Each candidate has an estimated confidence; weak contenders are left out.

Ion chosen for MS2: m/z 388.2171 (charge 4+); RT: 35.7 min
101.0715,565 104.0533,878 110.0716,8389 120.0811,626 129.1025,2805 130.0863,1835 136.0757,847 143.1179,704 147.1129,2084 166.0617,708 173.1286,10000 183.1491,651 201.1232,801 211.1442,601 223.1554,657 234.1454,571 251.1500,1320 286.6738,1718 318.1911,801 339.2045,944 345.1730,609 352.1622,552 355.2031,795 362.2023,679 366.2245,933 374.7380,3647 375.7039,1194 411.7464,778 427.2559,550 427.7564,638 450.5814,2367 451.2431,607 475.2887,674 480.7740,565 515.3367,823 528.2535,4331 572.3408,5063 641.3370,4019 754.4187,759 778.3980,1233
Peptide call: SLGRAQDLHPLQSK, 99%
Calculated mass: 1548.8372 Da
Matched intensity: 64%
Bonds covered: 8 of 13
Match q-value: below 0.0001
Protein: Nesprin-1 (Syne1, Q6ZWR6)
Residues: 1830-1843
Taxon: Mus musculus
Measured neutral mass: 1548.839 Da
Assigned peaks:
| m/z | ion |
|---|---|
| 147.1129 | y(1) |
| 234.1454 | y(2) |
| 362.2023 | y(3) |
| 475.2887 | y(4) |
| 572.3408 | y(5) |
| 286.6738 | y(5) 2+ |
| 355.2031 | y(6) 2+ |
| 411.7464 | y(7) 2+ |
| 450.5814 | y(12) 3+ |
| 201.1232 | b(2) |
| 129.1025 | y(1)-H2O |
| 130.0863 | y(1)-NH3 |
| 345.1730 | y(3)-NH3 |
| 173.1286 | a(2) |
| 183.1491 | int(PL-CO) |
| 211.1442 | int(PL) |
| 223.1554 | int(LH-CO) |
| 251.1500 | int(LH) |
| 339.2045 | int(PLQ) |
| 101.0715 | imm Q |
| 110.0716 | imm H |

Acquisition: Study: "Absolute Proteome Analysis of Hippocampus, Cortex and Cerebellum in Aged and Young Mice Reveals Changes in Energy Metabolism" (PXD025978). The sample under study is from Mus musculus. The enzyme used for digestion was trypsin. These are HCD spectra acquired on Q Exactive HF.